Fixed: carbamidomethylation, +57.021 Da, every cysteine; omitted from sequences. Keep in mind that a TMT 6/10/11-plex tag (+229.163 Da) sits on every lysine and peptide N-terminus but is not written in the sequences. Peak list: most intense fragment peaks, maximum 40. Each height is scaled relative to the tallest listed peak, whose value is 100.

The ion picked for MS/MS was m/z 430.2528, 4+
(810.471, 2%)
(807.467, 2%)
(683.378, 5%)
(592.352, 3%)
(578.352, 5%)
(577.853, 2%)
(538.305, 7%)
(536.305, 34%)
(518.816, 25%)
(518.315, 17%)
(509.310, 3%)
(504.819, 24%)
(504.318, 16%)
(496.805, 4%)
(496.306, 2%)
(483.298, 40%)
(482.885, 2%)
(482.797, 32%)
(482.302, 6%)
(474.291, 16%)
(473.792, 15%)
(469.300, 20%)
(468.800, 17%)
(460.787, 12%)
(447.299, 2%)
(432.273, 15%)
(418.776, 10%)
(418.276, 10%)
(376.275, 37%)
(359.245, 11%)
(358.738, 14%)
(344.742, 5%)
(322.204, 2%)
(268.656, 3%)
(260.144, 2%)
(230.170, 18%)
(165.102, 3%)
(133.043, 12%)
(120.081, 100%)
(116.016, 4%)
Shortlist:
* EKFTAFCK, probability 99%
Modifications: only the fixed ones; Elemental formula: C71[13C]12H131N14[15N]3O19S; Order not shown by the fragments: E1-K2
Labelled peaks:
120.081 → Imm-F
133.043 → Imm-C(cam)
230.170 → cleaved tag
260.144 → y2-17^2+
268.656 → y2^2+
358.738 → b2^2+
359.245 → y1-17
376.275 → y1
432.273 → b3^2+
473.792 → b4-18^2+
474.291 → b4-18^2+ isotope
482.797 → b4^2+
509.310 → b5-18^2+
518.315 → b5^2+
536.305 → y2
683.378 → y3

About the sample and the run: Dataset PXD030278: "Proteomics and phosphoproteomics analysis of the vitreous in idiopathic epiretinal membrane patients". The sample was obtained from Homo sapiens. Experimental condition: material: vitreous humor. Proteins were proteolysed with trypsin. Acquired on Orbitrap Exploris 480 with HCD.